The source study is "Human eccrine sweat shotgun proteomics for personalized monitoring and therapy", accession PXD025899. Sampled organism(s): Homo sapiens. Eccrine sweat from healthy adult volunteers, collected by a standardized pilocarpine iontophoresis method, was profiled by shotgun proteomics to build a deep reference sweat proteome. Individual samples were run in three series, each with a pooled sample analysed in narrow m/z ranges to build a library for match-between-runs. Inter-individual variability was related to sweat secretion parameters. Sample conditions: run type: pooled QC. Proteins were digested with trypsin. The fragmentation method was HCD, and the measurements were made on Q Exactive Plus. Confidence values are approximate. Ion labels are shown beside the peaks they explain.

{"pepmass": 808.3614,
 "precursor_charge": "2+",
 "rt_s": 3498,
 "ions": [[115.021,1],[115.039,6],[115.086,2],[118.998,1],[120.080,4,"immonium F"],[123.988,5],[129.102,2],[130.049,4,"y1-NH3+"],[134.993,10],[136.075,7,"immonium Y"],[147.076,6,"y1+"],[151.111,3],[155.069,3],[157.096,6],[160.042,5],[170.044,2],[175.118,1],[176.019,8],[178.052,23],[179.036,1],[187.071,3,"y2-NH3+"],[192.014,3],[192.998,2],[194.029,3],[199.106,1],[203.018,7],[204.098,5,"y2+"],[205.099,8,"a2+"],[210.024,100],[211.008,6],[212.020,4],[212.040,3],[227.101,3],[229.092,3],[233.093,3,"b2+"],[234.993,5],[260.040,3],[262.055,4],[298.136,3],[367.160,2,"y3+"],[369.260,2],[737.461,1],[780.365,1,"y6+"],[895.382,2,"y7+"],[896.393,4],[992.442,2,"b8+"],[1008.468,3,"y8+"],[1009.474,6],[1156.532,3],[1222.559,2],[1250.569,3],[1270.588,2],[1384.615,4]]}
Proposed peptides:
1) TMNNFLDREQYGQ (very likely, 95%)
Modified residues: none | Mass error: -0.9 ppm | Share of listed intensity explained: 16% | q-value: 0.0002 | Protein: Desmoglein-1 (DSG1, Q02413) | Location: 220-232 | Measured neutral mass: 1614.708 Da | Termini: one end was not made by the enzyme | Residues the ladder does not order: T1-M2, N3-F5, E9-Q10